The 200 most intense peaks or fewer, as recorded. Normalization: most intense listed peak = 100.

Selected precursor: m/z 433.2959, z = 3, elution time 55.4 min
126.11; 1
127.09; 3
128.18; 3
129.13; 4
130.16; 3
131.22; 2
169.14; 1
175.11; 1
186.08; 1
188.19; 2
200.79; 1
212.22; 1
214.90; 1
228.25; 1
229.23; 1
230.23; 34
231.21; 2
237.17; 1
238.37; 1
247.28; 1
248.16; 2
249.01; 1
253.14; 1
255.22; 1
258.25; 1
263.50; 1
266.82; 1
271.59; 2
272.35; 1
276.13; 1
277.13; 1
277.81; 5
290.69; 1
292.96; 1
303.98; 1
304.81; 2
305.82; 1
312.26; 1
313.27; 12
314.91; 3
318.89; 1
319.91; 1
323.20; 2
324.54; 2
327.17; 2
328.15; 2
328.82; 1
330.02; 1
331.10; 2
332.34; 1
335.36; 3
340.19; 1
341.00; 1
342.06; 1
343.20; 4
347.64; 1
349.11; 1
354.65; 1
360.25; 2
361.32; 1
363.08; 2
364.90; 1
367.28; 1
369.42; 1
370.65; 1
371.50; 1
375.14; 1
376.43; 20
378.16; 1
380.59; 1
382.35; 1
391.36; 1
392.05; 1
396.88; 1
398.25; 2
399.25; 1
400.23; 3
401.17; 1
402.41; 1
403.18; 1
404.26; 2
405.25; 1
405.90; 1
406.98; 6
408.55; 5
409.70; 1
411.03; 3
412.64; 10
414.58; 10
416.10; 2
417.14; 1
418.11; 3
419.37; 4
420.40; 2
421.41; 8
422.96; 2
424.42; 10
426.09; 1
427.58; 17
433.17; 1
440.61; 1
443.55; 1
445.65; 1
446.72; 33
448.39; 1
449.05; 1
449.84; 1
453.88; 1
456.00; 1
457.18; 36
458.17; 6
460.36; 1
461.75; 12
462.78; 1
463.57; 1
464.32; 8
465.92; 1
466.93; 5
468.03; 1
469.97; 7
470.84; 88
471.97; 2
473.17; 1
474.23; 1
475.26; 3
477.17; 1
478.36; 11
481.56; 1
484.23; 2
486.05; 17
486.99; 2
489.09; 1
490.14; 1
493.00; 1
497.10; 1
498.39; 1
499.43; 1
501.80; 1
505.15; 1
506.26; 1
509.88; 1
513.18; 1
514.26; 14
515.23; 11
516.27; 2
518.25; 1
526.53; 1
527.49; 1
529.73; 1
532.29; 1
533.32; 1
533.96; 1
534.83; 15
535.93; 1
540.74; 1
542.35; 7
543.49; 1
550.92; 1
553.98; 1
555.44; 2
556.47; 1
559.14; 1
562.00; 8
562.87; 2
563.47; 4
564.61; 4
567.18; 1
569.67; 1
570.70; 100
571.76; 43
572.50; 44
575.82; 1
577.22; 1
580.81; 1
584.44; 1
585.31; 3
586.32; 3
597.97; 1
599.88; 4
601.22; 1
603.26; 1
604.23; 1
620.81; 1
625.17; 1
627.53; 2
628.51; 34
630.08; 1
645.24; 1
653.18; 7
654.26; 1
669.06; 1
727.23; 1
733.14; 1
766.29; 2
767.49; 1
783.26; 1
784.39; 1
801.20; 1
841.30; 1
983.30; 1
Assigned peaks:
376.43: y1
323.20: y3²⁺
421.41: y5²⁺
478.36: y6²⁺
343.20: b1
457.18: b2
653.18: b4
327.17: b4²⁺
766.29: b5
461.75: b6²⁺
514.26: y2-H2O
412.64: y5-NH3²⁺ or y5-H2O²⁺
427.58: precursor-H2O³⁺
458.17: b2 13C
654.26: b4 13C
767.49: b5 13C
Proposed peptides:
1. (tmt)-LNPVLRK(tmt) [good, 95%]
PTMs: a TMT 6/10/11-plex tag on the N-terminus and a TMT 6/10/11-plex tag on K7
Monoisotopic mass: 1296.8647 Da
Share of listed intensity explained: 18%
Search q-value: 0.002
Protein: Golgi apparatus protein 1 (Glg1, Q61543)
Species: Mus musculus
Order not fixed by the main ion series: P3-V4

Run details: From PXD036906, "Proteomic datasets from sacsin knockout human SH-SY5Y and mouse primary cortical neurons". The sample was taken from Mus musculus. Lysates acetone precipitated, reduced, alkylated, trypsin digested, TMT labelled and mixed, high pH reversed-phase fractionated into 24 concatenated fractions; nanoLC C18 on Orbitrap Fusion Lumos in SPS-MS3 mode. Peptides were generated by digestion with trypsin. Fragmentation was done with CID. MS2 resolution: low (0.5 m/z tolerance).